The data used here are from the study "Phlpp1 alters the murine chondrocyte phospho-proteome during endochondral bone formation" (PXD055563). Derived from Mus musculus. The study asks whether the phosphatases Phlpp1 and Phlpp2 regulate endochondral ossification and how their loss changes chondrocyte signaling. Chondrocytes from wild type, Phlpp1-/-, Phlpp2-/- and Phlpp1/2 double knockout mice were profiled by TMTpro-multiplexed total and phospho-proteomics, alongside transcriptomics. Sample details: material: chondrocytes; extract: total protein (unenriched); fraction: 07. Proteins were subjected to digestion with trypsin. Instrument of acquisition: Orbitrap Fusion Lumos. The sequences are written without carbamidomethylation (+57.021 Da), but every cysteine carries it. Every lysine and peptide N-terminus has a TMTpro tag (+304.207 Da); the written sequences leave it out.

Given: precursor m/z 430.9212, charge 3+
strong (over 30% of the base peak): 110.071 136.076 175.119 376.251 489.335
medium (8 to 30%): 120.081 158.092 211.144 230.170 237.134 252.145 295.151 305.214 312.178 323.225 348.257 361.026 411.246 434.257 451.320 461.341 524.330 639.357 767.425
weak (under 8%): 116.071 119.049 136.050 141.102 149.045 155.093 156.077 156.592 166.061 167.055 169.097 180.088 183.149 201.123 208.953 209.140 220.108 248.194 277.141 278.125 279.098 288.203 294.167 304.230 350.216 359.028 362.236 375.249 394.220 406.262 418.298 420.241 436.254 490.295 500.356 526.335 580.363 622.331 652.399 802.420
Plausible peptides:
  AIYDIVHR	99%
Mods: only the fixed ones
Theoretical neutral mass: 1289.7417 Da
Precursor mass error: +0.1 ppm
Protein match: Dermatan-sulfate epimerase (Dse, Q8BLI4)
Residues: 426-433
Measured neutral mass: 1289.742 Da
Peak labels: 110.071: immonium H; 136.076: immonium Y; 156.592: y2²⁺; 158.092: y1-NH3; 175.119: y1; 209.140: int VH-CO; 237.134: int VH; 279.098: int YD; 294.167: y2-H2O; 295.151: y2-NH3; 305.214: intact tag; 312.178: y2; 348.257: a1; 350.216: int IVH; 376.251: b1; 394.220: y3-NH3; 411.246: y3; 461.341: a2; 489.335: b2; 524.330: y4; 622.331: y5-NH3; 639.357: y5; 652.399: b3; 767.425: b4; 802.420: y6